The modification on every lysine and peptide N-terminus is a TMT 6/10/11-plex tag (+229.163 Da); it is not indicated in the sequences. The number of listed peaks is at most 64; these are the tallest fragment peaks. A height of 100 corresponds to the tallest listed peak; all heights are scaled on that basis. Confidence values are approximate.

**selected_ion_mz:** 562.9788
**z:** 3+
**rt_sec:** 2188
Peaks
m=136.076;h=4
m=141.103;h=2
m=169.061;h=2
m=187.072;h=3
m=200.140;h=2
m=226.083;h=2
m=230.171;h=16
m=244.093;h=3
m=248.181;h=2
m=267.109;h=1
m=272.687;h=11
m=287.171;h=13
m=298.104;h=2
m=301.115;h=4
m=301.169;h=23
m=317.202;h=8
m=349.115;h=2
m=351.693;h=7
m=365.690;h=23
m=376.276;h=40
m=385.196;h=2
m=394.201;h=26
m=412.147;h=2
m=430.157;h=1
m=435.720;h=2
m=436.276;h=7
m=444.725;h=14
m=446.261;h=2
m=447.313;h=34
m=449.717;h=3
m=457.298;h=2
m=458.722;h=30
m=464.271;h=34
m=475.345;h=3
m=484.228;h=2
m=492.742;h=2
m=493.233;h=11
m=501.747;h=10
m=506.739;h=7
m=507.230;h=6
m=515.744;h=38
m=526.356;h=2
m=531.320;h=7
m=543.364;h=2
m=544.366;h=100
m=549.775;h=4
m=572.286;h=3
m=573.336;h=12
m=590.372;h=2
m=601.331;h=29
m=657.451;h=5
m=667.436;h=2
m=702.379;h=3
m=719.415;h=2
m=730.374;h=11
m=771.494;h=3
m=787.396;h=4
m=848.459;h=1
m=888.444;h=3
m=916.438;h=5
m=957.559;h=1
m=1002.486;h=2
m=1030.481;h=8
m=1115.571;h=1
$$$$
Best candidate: SFHEGENLPAK (0.99)
Modified residues: only the fixed ones; Elemental formula: C70[13C]8H121N17[15N]2O22; Explained intensity: 84%
Assigned peaks: 169.06 EG-H2O internal, 187.07 EG internal, 226.08 EN-H2O internal, 230.17 cleaved tag, 244.09 EN internal, 267.11 HE internal, 272.69 y3(2+), 301.12 GEN internal, 301.17 b3(2+), 317.20 b1, 365.69 b4(2+), 376.28 y1, 385.20 b5-H2O(2+), 394.20 b5(2+), 430.16 EGEN internal, 436.28 a2, 446.26 b2-H2O, 447.31 y2, 449.72 b6-H2O(2+), 458.72 b6(2+), 464.27 b2, 506.74 b7-H2O(2+), 507.23 b7-NH3(2+), 515.74 b7(2+), 526.36 y3-H2O, 544.37 y3, 572.29 b8(2+), 573.34 a3, 601.33 b3, 657.45 y4, 702.38 a4, 730.37 b4, 771.49 y5, 787.40 b5, 888.44 a6, 916.44 b6, 957.56 y7, 1002.49 a7, 1030.48 b7

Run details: organism=Drosophila melanogaster. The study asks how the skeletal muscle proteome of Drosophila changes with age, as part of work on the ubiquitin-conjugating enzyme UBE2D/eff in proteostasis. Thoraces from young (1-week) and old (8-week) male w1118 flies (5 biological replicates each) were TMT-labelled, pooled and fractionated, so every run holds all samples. Recorded for this sample: run type: fraction series; strain: w1118; material: thorax (skeletal muscle), male; mixed conditions: age 1 week and 8 weeks; fraction: 13. The digestion used trypsin. Setup: Orbitrap Fusion, HCD.